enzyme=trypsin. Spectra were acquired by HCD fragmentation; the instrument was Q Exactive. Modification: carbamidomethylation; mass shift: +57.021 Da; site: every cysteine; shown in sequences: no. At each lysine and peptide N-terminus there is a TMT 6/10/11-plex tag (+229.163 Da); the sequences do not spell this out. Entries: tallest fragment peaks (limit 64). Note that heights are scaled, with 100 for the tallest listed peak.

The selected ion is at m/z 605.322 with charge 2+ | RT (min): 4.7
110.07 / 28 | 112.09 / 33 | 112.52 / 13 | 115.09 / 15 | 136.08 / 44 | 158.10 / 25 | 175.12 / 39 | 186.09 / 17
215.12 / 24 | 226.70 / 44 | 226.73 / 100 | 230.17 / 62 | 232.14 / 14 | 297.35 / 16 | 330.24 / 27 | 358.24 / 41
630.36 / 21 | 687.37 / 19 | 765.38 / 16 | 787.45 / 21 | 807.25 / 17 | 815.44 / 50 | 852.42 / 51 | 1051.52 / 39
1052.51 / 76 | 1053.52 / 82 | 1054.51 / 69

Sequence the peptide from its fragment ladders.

Precursor m/z 605.322, charge 2+, neutral mass 1208.629 Da.

y series read C-terminus first; origin at water plus a proton (19.018):
y1 175.12: +156.10 = R
y2 232.14: +57.02 = G
y ion 765.38: +533.24 = unidentified residues
y ion 852.42: +87.04 = S
Remaining mass between the last y ion and MH+: 357.22 = Q with the terminal +229.16

b series, N-terminal end first, starting from the mass of a proton (1.007):
b1 358.24: +357.23 = Q with the terminal +229.16
b ion 630.36: +272.12 = unidentified residues
b ion 687.37: +57.01 = G
b ion 815.44: +128.07 = Q
How far from the last b ion to MH+ minus water? 376.19 = unidentified residues

Between the cleavages of b 630.36 and y 765.38, by the precursor mass: 185.10 = possibly A + N, or G + Q (order not shown)
Between the cleavages of b 815.44 and y 232.14, by the precursor mass: 163.06 = Y

What the steps support is QS[gap 185.10]GQYGR; they leave the rest open.

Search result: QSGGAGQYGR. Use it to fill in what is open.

185.10 Da is GGA, whose residues add up to 185.080.
Whole peptide: calculated 1208.610 Da, measured 1208.629.

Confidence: near certain
Assigned peaks: 175.12 is y1, 232.14 is y2, 765.38 is y8, 852.42 is y9, 358.24 is b1, 630.36 is b5, 687.37 is b6, 815.44 is b7, 158.10 is y1-17, 215.12 is y2-17, 330.24 is a1, 787.45 is a7, 186.09 is int GGA, 112.09 is Imm-R-17, 136.08 is Imm-Y, 230.17 is cleaved tag